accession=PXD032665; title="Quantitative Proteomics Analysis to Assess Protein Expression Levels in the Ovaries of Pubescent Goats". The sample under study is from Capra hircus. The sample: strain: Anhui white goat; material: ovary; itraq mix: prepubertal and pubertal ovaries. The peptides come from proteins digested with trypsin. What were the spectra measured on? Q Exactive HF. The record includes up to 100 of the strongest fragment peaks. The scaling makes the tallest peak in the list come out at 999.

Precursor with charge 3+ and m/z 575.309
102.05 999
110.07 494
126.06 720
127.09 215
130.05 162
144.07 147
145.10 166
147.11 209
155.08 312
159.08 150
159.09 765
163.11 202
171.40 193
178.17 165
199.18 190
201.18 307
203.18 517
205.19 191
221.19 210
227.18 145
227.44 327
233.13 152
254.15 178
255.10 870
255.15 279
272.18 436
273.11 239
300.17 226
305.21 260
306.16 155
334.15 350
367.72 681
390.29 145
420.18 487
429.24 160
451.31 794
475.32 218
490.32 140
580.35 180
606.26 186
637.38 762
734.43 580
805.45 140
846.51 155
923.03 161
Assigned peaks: 102.05 (immonium E); 144.07 (b1); 159.09 (immonium W); 255.10 (b2-18); 273.11 (b2); 305.21 (cleaved tag); 367.72 (y4^2); 420.18 (b3); 451.31 (y1); 580.35 (y2); 606.26 (b4); 637.38 (y3); 734.43 (y4)
Best match: [Acetyl]-TEFWLISAPGEK[iTRAQ8plex]
Match confidence: 0.99
Next best: none found
Chemical formula: C74[13C]7H122N17[15N]O23 | Calculated monoisotopic mass: 1722.9135 Da | Cleavages seen: 8 of 11 | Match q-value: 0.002 | Measured neutral mass: 1722.905 Da | Order taken from the database: L5-A8